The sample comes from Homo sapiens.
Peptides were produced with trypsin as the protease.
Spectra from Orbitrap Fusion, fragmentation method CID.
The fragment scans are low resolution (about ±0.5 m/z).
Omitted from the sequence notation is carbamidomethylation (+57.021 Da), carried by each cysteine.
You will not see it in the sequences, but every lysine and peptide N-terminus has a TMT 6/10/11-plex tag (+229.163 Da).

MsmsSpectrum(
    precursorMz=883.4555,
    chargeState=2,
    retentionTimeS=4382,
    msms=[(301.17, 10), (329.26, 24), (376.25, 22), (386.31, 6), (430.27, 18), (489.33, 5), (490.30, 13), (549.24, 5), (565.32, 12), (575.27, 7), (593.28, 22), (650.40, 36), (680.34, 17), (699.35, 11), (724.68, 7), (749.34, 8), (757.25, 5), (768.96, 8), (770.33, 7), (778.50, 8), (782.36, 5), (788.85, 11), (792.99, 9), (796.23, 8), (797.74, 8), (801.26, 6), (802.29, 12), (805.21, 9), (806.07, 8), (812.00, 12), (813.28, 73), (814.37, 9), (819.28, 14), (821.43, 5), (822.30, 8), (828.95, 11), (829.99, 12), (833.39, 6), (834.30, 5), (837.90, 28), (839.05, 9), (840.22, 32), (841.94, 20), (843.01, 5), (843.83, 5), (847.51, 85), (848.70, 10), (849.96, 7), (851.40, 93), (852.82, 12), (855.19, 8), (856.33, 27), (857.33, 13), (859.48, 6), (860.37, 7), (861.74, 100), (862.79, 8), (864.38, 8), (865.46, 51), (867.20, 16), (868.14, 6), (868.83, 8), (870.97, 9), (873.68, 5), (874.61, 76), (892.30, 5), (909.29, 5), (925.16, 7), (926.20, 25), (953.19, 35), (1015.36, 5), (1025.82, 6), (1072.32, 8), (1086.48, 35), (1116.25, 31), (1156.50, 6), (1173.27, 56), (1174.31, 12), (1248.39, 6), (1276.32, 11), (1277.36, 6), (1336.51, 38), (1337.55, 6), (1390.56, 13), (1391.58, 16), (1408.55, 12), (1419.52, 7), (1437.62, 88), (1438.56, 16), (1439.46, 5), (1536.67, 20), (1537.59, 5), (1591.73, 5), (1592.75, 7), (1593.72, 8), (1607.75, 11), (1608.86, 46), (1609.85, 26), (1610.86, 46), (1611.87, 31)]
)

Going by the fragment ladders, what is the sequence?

The 2+ precursor at m/z 883.4555 corresponds to a neutral mass of 1764.896 Da.

y series, read from the C-terminus, beginning at water plus a proton (19.018):
y1 376.25: +357.23 = K(+229.16)
y2 490.30: +114.05 = N
y3 650.40: +160.10 = C(+57.02)
y4 813.28: +162.88 = Y
y5 926.20: +112.92 = L/I
y6 1086.48: +160.28 = C(+57.02)
y7 1173.27: +86.79 = S
y8 1336.51: +163.24 = Y
y9 1437.62: +101.11 = T
Subtract the last y ion from the whole peptide (MH+): 328.28 = V with the terminal +229.16

The b ions, taken from the N-terminus, build up from a proton (1.007):
b1 329.26: +328.25 = V with the terminal +229.16
b2 430.27: +101.01 = T
b3 593.28: +163.01 = Y
b4 680.34: +87.06 = S
b5 840.22: +159.88 = C(+57.02)
b6 953.19: +112.97 = L/I
b7 1116.25: +163.06 = Y
b8 1276.32: +160.07 = C(+57.02)
b9 1390.56: +114.24 = N
The gap from the last b ion to the whole peptide (MH+, less water) is 357.33, which corresponds to K(+229.16)

The matched peptide is VTYSCIYCNK, calculated mass 1764.894 Da. The mass differences alone cannot distinguish L from I.

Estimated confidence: 99%
Fragment ions: 301.17 (a1+); 329.26 (b1+); 376.25 (y1+); 430.27 (b2+); 490.30 (y2+); 565.32 (a3+); 575.27 (b3-H2O+); 593.28 (b3+); 650.40 (y3+); 680.34 (b4+); 796.23 (y4-NH3+); 813.28 (y4+); 814.37 (y4+ M+1); 822.30 (b5-H2O+); 840.22 (b5+); 874.61 (prec-H2O++); 909.29 (y5-NH3+); 926.20 (y5+); 953.19 (b6+); 1086.48 (y6+); 1116.25 (b7+); 1156.50 (y7-NH3+); 1173.27 (y7+); 1174.31 (y7+ M+1); 1276.32 (b8+); 1277.36 (b8+ M+1); 1336.51 (y8+); 1337.55 (y8+ M+1); 1390.56 (b9+); 1419.52 (y9-H2O+); 1437.62 (y9+); 1438.56 (y9+ M+1)